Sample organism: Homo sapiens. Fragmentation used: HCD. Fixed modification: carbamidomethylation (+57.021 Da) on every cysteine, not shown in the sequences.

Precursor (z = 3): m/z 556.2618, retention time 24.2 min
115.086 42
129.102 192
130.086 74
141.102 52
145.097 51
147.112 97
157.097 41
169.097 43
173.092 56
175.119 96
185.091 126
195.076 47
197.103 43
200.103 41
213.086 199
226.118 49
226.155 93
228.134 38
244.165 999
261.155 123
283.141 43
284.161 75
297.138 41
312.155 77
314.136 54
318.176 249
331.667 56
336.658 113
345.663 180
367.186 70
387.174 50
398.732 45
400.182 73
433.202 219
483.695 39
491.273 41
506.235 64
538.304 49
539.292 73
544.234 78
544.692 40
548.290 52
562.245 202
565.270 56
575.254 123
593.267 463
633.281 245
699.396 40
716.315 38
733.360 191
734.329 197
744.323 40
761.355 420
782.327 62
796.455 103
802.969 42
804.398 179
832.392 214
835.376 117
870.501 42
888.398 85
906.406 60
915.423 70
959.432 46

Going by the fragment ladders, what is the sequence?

The precursor at m/z 556.2618, charge 3+, has a neutral mass of 1665.764 Da.

y series read C-terminus first; origin at water plus a proton (19.018):
y1 147.112: +128.094 = K
y? 261.155: +114.043 = perhaps N, or G + G
y? 318.176: +57.021 = G
y? 433.202: +115.026 = perhaps D
y? 562.245: +129.043 = E
y? 633.281: +71.036 = A
y? 734.329: +101.048 = T
y? 835.376: +101.047 = T
y? 906.406: +71.030 = A
From the final y ion to the full peptide (MH+): 760.36 = residues left unassigned

Stepping through the b ions from the N-terminus, beginning from a proton (1.007):
b? 506.235: +505.228 = residues left unassigned
b? 593.267: +87.032 = S
b? 761.355: +168.088 = possibly A + P (order not shown)
b? 832.392: +71.037 = A

These singly charged ions give only part of the sequence: [gap 505.228]S[gap 168.088]ATTAE[gap 115.026]G[gap 114.043]K.

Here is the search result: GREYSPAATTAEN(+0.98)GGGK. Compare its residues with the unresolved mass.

Gap 505.228 -> GREY (505.228)
Gap 168.088 -> PA (168.090)
Gap 115.026 -> N(+0.98) (115.027)
Gap 114.043 -> GG (114.043)
The whole peptide comes to 1665.759 Da, against 1665.764 measured.

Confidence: 99%
Interpreted peaks: {"147.112": "y1", "261.155": "y3", "318.176": "y4", "433.202": "y5", "562.245": "y6", "633.281": "y7", "734.329": "y8", "835.376": "y9", "906.406": "y10", "506.235": "b4", "593.267": "b5", "297.138": "b5^2+", "345.663": "b6^2+", "761.355": "b7", "832.392": "b8", "129.102": "y1-H2O", "130.086": "y1-NH3", "544.234": "y6-H2O", "716.315": "y8-H2O", "888.398": "y10-H2O", "959.432": "y11-H2O", "197.103": "b2-NH3", "575.254": "b5-H2O", "336.658": "b6-H2O^2+", "744.323": "b7-NH3", "915.423": "b9-H2O", "565.270": "a5", "733.360": "a7", "804.398": "a8", "141.102": "PA-CO internal", "145.097": "AT-CO internal", "157.097": "SP-CO internal", "169.097": "PA internal", "173.092": "AT internal", "185.091": "SP internal"}